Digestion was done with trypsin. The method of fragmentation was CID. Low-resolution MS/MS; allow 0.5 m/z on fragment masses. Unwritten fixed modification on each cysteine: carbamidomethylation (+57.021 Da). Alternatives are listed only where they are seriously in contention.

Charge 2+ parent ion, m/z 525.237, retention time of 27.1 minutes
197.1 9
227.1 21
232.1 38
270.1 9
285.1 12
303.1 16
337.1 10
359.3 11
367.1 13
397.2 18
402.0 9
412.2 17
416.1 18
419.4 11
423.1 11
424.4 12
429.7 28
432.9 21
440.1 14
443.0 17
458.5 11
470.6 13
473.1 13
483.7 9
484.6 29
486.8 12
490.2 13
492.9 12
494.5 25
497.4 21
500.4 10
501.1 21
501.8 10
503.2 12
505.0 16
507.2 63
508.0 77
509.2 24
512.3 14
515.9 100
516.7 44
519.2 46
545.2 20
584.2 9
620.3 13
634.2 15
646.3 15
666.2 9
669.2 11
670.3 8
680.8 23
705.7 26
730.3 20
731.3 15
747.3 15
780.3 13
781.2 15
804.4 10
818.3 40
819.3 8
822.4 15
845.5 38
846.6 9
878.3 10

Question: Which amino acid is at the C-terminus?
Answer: Arginine [R].

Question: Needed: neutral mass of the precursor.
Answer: 1048.459 Da, calculated as (m/z − 1.00728) × 2.

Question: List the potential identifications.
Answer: GM[Oxidation]DGQELAGR, 0.99

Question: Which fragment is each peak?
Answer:
mz,ion
232.1,y2
303.1,y3
416.1,y4
545.2,y5
337.1,y6(2+)
730.3,y7
845.5,y8
634.2,b6
747.3,b7
818.3,b8
285.1,y3-H2O
515.9,p-H2O(2+)
819.3,b8 iso1
846.6,y8 iso1

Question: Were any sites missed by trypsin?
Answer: Missed sites: 0.

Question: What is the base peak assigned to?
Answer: Peak at m/z 515.9, assigned p-H2O(2+): the whole peptide after loss of water.